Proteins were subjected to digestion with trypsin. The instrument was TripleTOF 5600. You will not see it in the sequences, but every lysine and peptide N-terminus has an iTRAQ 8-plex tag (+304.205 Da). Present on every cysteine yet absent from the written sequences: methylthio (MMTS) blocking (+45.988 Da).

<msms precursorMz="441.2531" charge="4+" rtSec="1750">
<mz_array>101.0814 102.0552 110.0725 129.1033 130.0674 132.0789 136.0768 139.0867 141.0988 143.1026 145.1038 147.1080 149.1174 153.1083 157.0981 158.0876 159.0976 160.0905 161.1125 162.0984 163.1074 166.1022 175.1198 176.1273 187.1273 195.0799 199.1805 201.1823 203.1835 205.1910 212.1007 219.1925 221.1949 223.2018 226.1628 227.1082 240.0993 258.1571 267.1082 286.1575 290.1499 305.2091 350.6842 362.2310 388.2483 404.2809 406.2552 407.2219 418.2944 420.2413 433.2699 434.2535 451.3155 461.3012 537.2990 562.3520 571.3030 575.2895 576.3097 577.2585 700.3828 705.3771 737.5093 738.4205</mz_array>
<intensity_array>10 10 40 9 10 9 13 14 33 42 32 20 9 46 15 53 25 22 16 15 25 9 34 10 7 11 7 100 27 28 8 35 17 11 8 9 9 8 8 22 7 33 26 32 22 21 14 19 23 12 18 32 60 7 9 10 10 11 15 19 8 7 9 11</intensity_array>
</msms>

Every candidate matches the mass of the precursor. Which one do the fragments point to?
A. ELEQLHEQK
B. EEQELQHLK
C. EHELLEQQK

Candidate C. Match counts for b and y ions: 3 for A, 3 for B and 7 for C.

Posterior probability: 95%
Identified fragments: 102.0552 is E immonium, 110.0725 is H immonium, 226.1628 is y1^2, 286.1575 is b2^2, 305.2091 is whole tag, 350.6842 is b3^2, 406.2552 is a1, 407.2219 is b4^2, 434.2535 is b1, 451.3155 is y1, 562.3520 is y2-NH3, 571.3030 is b2